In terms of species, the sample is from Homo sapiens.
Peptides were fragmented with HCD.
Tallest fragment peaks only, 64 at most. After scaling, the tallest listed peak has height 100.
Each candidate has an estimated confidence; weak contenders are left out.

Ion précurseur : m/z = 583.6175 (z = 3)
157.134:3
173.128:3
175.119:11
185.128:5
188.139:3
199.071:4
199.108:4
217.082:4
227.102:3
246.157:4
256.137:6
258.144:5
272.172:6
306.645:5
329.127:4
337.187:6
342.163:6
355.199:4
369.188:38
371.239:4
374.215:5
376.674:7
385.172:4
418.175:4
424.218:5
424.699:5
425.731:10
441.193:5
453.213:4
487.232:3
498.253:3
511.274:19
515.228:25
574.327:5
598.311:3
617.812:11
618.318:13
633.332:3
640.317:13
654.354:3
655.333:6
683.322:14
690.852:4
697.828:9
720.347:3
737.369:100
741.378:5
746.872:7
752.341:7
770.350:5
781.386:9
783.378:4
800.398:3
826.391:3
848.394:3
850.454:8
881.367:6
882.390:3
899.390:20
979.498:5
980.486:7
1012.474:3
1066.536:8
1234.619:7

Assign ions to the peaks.
175.12: y1+ +R; 246.16: y2+ +A; 374.22: y3+ +Q; 511.27: y4+ +H; 256.14: y4++; 640.32: y5+ +E; 737.37: y6+ +P; 369.19: y6++; 850.45: y7+ +L; 425.73: y7++; 979.50: y8+ +E; 1066.54: y9+ +S; 1234.62: y11+ +PA; 617.81: y11++; 697.83: y12++ +C[Carbamidomethyl]; 227.10: b2+ +[Acetyl]-PS; 355.20: b3+ +K; 515.23: b4+ +C[Carbamidomethyl]; 306.65: b5++ +P; 683.32: b6+ +A; 342.16: b6++; 770.35: b7+ +S; 899.39: b8+ +E; 1012.47: b9+ +L; 720.35: y6-NH3+; 337.19: b3-H2O+; 376.67: b7-H2O++; 441.19: b8-H2O++; 199.11: a2+; 487.23: a4+; 199.07: int SE-H2O; 217.08: int SE; 329.13: int C[Carbamidomethyl]PA; 385.17: int PASE; 498.25: int PASEL; 618.32: y11++ 13C

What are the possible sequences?
1. [Acetyl]-PSKC[Carbamidomethyl]PASELPEHQAR | 0.99

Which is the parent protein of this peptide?
RAS protein activator like-3 (RASAL3, Q86YV0), residues 543 to 557.

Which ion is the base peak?
Peak m/z 737.369 -> y6+: the last 6 residues (PEHQAR), charge 1+.

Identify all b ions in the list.
b2, b3, b4, b5, b6, b7, b8 and b9.

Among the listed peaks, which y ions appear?
y1, y2, y3, y4, y5, y6, y7, y8, y9, y11 and y12.